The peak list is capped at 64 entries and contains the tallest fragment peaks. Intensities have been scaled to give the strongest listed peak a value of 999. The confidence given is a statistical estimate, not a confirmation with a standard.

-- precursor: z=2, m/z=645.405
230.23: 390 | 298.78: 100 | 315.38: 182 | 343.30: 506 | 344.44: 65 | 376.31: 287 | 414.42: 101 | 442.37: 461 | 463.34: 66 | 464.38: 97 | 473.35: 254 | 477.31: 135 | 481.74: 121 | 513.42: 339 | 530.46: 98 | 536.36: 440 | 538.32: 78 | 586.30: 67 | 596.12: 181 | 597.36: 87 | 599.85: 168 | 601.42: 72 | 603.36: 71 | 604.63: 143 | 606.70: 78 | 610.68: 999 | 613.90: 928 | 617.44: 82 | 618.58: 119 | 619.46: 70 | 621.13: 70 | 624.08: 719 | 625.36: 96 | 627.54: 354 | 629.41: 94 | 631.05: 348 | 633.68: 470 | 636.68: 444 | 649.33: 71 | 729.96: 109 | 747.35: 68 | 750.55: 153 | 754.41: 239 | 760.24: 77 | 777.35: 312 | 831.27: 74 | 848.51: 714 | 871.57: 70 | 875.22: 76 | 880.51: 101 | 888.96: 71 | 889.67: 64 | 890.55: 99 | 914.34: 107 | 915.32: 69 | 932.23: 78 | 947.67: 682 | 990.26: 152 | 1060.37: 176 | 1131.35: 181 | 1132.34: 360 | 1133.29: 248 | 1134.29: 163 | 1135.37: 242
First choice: [TMT6plex]-IVAQLC[Carbamidomethyl]K[TMT6plex]
Confidence in the match: 60%
Alternatives: [TMT6plex]-LVAQIC[Carbamidomethyl]K[TMT6plex] (20%); [TMT6plex]-LVAQLC[Carbamidomethyl]K[TMT6plex] (20%)
Mass alone cannot separate the I and L versions.
Measured neutral mass: 1288.795 Da
Peaks accounted for (best match): y_5+ at 848.51 | y_6+ at 947.67 | b_1+ at 343.30 | b_2+ at 442.37 | prec-H2O++ at 636.68 | y_2+ at 536.36 | b_3+ at 513.42 | y_4+ at 777.35 | y_1+ at 376.31 | b_5+ at 754.41 | a_1+ at 315.38 | a_2+ at 414.42 | y_3+ at 649.33

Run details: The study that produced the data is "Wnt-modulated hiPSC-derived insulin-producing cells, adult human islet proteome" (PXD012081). This sample is of Homo sapiens origin. Sample details: run type: fraction series; material: hiPSC-derived pancreatic endocrine cells and adult pancreatic islets (mixed in TMT pool); extract: basic pH reversed-phase peptide fraction. Proteins were subjected to digestion with trypsin. Recorded with CID fragmentation (instrument: Orbitrap Fusion). Low-resolution MS/MS; allow 0.5 m/z on fragment masses.